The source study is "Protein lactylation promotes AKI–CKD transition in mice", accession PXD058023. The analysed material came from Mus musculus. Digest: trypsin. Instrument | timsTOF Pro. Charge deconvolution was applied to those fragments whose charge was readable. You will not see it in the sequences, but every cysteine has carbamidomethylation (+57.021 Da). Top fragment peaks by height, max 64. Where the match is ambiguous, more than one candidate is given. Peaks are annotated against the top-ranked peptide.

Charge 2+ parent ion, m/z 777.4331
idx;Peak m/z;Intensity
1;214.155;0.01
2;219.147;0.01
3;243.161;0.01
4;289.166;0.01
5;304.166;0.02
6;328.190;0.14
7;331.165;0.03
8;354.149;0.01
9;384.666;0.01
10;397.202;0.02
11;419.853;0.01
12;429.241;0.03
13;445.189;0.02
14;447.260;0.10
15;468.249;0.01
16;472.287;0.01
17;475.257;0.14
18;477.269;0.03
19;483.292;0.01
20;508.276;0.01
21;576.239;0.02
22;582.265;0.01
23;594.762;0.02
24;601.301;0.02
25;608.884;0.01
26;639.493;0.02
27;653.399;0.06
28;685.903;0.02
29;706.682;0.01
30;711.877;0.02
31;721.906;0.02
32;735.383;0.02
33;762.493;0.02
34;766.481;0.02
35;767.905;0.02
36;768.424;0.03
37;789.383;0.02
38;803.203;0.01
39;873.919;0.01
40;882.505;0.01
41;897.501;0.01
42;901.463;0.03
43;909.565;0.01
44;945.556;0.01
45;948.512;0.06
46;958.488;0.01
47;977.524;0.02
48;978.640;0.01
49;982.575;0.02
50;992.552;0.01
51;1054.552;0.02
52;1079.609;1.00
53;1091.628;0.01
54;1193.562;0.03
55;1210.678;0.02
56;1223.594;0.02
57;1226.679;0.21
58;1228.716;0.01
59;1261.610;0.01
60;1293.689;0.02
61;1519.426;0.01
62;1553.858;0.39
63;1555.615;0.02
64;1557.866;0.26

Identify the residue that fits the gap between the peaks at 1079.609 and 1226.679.
The residue matching the gap of 147.070 is phenylalanine (F), residue mass 147.068.

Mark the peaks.
328.190 (b3) | 447.260 (a4) | 475.257 (b4) | 483.292 (y3) | 653.399 (y5) | 711.877 (b12^2+) | 766.481 (y6) | 768.424 (parent-H2O^2+) | 901.463 (b8) | 958.488 (b9) | 1079.609 (y9) | 1226.679 (y10) | 1553.858 (parent)

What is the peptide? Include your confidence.
VDLFPTDIGLHK(+86.04)L, 90%